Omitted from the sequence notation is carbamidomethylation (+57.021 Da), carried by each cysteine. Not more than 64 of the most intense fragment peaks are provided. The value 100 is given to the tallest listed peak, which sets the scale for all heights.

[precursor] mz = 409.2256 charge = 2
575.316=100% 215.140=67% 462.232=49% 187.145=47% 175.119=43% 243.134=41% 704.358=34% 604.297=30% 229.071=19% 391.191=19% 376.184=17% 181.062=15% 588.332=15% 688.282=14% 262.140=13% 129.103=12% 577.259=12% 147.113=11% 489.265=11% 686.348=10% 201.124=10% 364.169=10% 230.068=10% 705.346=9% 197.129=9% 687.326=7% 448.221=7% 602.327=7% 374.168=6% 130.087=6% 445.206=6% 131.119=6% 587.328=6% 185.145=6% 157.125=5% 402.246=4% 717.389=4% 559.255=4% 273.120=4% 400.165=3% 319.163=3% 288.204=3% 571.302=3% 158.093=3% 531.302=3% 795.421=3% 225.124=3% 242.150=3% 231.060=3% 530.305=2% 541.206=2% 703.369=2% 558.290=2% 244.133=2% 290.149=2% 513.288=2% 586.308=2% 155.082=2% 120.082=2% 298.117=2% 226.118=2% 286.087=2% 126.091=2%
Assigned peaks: [(575.316, "y5"), (215.140, "a2"), (462.232, "y4"), (175.119, "y1"), (243.134, "b2"), (704.358, "y6"), (391.191, "y3"), (686.348, "y6-18"), (687.326, "y6-17"), (374.168, "y3-17"), (445.206, "y4-17"), (273.120, "y2-17"), (158.093, "y1-17"), (225.124, "b2-18"), (558.290, "y5-17"), (290.149, "y2")]
Candidates, best first:
* LEIATDR | 99%
Modified residues: none; Precursor mass error: +3.1 ppm; Share of listed intensity explained: 52%; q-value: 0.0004; From protein: GltD, glutamate synthase, small subunit (gltD, Q57A28); Precursor neutral mass: 816.437 Da; Residues the ladder does not order: none

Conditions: Species of origin: Brucella abortus. Sample details: strain: 104-M; material: cells. Enzymatic digestion was performed using trypsin. Instrument for these spectra: Q Exactive.